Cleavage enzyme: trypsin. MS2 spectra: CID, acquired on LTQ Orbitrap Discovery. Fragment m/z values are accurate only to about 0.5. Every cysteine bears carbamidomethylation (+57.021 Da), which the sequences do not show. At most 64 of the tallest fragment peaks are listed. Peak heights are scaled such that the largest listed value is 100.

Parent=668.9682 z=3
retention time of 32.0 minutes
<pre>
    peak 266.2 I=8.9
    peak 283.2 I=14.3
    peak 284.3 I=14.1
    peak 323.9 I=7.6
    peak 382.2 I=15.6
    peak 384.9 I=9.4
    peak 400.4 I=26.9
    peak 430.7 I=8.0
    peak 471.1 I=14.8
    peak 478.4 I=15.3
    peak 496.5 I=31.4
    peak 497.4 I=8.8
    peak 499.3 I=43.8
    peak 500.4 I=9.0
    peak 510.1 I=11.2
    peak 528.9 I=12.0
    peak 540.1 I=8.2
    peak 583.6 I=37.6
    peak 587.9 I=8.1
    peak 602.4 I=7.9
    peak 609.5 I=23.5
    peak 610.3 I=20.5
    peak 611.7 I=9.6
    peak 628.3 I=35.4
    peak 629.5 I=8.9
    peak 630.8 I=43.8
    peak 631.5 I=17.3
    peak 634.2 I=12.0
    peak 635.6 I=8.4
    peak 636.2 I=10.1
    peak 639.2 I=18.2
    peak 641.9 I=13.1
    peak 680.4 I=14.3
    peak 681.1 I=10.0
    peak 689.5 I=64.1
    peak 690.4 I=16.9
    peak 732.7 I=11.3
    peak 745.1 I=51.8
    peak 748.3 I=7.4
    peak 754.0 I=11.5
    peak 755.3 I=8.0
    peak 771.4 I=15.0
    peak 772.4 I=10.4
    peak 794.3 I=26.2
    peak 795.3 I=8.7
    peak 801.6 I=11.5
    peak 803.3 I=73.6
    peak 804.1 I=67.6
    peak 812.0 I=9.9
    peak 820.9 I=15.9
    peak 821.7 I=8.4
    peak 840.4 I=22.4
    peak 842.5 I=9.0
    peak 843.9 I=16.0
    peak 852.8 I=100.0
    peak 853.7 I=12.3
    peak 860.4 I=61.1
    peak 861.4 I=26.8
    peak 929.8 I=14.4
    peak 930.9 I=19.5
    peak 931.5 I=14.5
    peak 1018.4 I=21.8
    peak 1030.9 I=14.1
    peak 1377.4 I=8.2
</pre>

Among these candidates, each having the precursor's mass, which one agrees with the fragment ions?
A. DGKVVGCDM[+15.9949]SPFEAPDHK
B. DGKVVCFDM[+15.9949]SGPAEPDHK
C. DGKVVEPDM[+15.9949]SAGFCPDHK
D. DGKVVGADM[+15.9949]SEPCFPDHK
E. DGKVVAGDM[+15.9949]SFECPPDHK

DGKVVEPDM[+15.9949]SAGFCPDHK (C).

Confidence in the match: 99%
Interpreted peaks: 852.8 is y15^2 | 803.3 is y6 | 689.5 is y12^2 | 860.4 is y7 | 630.8 is y17^3 | 499.3 is b5 | 583.6 is y10^2 | 628.3 is b6 | 496.5 is y4 | 400.4 is b4 | 840.4 is b8 | 1018.4 is y9 | 639.2 is y5-NH3 | 382.2 is b4-H2O or y3-NH3 | 931.5 is y8 | 929.8 is b17^2 | 283.2 is b3-H2O | 528.9 is b10-H2O^2 | 754.0 is y13^2 | 510.1 is y9^2 | 842.5 is y7-H2O | 500.4 is b5 13C | 266.2 is y2-H2O | 497.4 is y4 13C | 1377.4 is y12 | 430.7 is y7^2